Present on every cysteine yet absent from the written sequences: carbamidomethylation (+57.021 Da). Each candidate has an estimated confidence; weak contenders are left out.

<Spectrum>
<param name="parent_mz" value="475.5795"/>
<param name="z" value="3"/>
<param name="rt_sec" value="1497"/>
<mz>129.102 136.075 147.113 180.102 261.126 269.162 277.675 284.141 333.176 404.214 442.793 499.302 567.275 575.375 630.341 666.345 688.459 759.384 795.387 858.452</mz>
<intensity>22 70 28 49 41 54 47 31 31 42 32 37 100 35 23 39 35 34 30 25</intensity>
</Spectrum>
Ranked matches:
1. KIAWMEVYAGEK (99%)
Calculated monoisotopic mass: 1423.7170 Da
Precursor mass error: -0.2 ppm
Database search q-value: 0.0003
Stretches of unproven order: K1-W4, G10-E11
Assignments: y1 (147.11); y3 (333.18); y4 (404.21); y5 (567.28); y5(2+) (284.14); y6 (666.35); y7 (795.39); b4 (499.30); b5 (630.34); b6 (759.38); b7 (858.45); y1-H2O (129.10); Y immonium (136.08)

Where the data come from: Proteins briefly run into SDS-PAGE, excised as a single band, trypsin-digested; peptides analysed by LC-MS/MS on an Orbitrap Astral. The sample: material: biological traces on historical clothing; extract: SDS-PAGE single band, trypsin digest. Digestion enzyme: trypsin. Tandem mass spectra were obtained on Orbitrap Astral.